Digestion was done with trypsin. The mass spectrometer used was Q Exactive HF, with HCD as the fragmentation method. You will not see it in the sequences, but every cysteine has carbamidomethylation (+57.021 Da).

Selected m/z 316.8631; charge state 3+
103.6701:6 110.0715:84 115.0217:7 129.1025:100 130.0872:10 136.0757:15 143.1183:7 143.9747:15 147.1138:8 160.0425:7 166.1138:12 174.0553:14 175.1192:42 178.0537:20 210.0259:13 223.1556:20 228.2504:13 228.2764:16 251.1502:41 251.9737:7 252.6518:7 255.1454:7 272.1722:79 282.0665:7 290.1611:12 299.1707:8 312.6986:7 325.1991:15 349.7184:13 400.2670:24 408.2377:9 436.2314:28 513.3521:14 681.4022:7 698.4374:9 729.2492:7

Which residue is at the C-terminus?
Arginine, R.

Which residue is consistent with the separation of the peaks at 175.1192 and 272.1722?
The distance between the peaks is 97.0530, which fits the residue mass of proline (P), 97.0528.

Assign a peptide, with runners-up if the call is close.
HLGQIKPR, 99%

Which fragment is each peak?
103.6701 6 ?
110.0715 84 imm. H
115.0217 7 ?
129.1025 100 ?
130.0872 10 ?
136.0757 15 ?
143.1183 7 ?
143.9747 15 ?
147.1138 8 ?
160.0425 7 ?
166.1138 12 ?
174.0553 14 ?
175.1192 42 y1
178.0537 20 ?
210.0259 13 ?
223.1556 20 a2
228.2504 13 ?
228.2764 16 ?
251.1502 41 b2
251.9737 7 ?
252.6518 7 ?
255.1454 7 y2-NH3
272.1722 79 y2
282.0665 7 ?
290.1611 12 b3-H2O
299.1707 8 int. LGQ
312.6986 7 y5-NH3 2+
325.1991 15 ?
349.7184 13 y6 2+
400.2670 24 y3
408.2377 9 a4
436.2314 28 b4
513.3521 14 y4
681.4022 7 y6-NH3
698.4374 9 y6
729.2492 7 ?